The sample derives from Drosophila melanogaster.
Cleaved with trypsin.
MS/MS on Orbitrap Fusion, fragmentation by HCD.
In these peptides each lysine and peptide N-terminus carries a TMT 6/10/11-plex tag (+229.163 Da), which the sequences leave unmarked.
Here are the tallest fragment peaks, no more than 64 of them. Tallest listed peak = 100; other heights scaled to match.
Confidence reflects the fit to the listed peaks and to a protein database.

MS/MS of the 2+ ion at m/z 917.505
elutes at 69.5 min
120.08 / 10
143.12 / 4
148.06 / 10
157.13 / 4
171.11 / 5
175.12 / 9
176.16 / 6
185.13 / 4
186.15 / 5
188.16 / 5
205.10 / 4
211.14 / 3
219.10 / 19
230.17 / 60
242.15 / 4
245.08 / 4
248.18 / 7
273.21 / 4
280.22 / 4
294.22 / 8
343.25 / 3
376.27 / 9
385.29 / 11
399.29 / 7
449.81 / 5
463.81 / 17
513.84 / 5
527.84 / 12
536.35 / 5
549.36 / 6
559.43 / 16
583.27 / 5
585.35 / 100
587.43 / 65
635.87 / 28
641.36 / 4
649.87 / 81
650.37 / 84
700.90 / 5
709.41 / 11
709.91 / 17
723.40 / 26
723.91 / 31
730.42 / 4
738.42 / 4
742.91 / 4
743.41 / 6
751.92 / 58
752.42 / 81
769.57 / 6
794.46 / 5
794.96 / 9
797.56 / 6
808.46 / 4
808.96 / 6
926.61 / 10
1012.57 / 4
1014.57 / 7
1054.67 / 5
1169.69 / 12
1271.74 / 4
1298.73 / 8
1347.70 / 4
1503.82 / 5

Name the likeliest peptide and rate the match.
KPIEQDEFGLAE - confident

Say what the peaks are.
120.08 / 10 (immonium F)
143.12 / 4 (int. GL-CO)
148.06 / 10 (y1)
157.13 / 4 (int. LA-CO)
171.11 / 5 (int. GL)
175.12 / 9 (unassigned)
176.16 / 6 (unassigned)
185.13 / 4 (int. LA)
186.15 / 5 (unassigned)
188.16 / 5 (unassigned)
205.10 / 4 (int. FG)
211.14 / 3 (int. PI)
219.10 / 19 (y2)
230.17 / 60 (intact tag)
242.15 / 4 (int. GLA)
245.08 / 4 (int. DE)
248.18 / 7 (unassigned)
273.21 / 4 (unassigned)
280.22 / 4 (unassigned)
294.22 / 8 (unassigned)
343.25 / 3 (unassigned)
376.27 / 9 (unassigned)
385.29 / 11 (unassigned)
399.29 / 7 (unassigned)
449.81 / 5 (unassigned)
463.81 / 17 (unassigned)
513.84 / 5 (unassigned)
527.84 / 12 (unassigned)
536.35 / 5 (unassigned)
549.36 / 6 (unassigned)
559.43 / 16 (a1)
583.27 / 5 (int. PIEQD)
585.35 / 100 (b6²⁺)
587.43 / 65 (b1)
635.87 / 28 (unassigned)
641.36 / 4 (b7-NH3²⁺)
649.87 / 81 (b7²⁺)
650.37 / 84 (b7²⁺ isotope)
700.90 / 5 (unassigned)
709.41 / 11 (unassigned)
709.91 / 17 (unassigned)
723.40 / 26 (b8²⁺)
723.91 / 31 (b8²⁺ isotope)
730.42 / 4 (unassigned)
738.42 / 4 (unassigned)
742.91 / 4 (b9-H2O²⁺)
743.41 / 6 (b9-H2O²⁺ isotope)
751.92 / 58 (b9²⁺)
752.42 / 81 (b9²⁺ isotope)
769.57 / 6 (a3)
794.46 / 5 (unassigned)
794.96 / 9 (unassigned)
797.56 / 6 (b3)
808.46 / 4 (b10²⁺)
808.96 / 6 (b10²⁺ isotope)
926.61 / 10 (b4)
1012.57 / 4 (unassigned)
1014.57 / 7 (unassigned)
1054.67 / 5 (b5)
1169.69 / 12 (b6)
1271.74 / 4 (unassigned)
1298.73 / 8 (b7)
1347.70 / 4 (unassigned)
1503.82 / 5 (unassigned)